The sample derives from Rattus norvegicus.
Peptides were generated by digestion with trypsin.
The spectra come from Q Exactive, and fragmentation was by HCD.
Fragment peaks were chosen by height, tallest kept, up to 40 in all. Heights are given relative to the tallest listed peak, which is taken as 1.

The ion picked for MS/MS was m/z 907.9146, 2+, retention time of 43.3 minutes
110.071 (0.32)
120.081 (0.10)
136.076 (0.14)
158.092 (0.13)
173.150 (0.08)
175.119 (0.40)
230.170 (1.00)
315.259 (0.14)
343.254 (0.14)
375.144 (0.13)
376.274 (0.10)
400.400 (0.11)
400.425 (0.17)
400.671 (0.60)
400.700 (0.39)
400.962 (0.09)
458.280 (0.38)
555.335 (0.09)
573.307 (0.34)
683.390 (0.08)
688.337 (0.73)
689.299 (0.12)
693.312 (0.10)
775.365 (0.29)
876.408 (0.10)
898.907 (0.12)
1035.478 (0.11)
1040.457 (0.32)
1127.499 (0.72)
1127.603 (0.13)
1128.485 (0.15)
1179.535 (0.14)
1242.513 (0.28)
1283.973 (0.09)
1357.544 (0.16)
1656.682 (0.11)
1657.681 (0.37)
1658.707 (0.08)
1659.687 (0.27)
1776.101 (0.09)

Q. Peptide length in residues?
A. Residues: 14.

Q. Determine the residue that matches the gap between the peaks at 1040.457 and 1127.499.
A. The gap equals 87.042 and corresponds to serine (S), which has a residue mass of 87.032.

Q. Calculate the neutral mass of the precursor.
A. With 1.00728 as the proton mass, (m/z − 1.00728) × 2 = 1813.815 Da.

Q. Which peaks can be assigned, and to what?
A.
120.081	imm F
136.076	imm Y
158.092	y1-17
175.119	y1
230.170	whole tag
315.259	a1
343.254	b1
375.144	y3-17
458.280	b2
573.307	b3
688.337	b4
693.312	y6
775.365	b5
898.907	parent-18^2+
1035.478	b7
1040.457	y9
1127.499	y10
1179.535	b9
1242.513	y11
1357.544	y12

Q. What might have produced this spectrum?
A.
* (tmt)-LDDDSPYSGPFC(cam)GR [99%]

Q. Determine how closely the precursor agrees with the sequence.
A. Theoretical m/z = 907.9145, thus error = +0.1 ppm.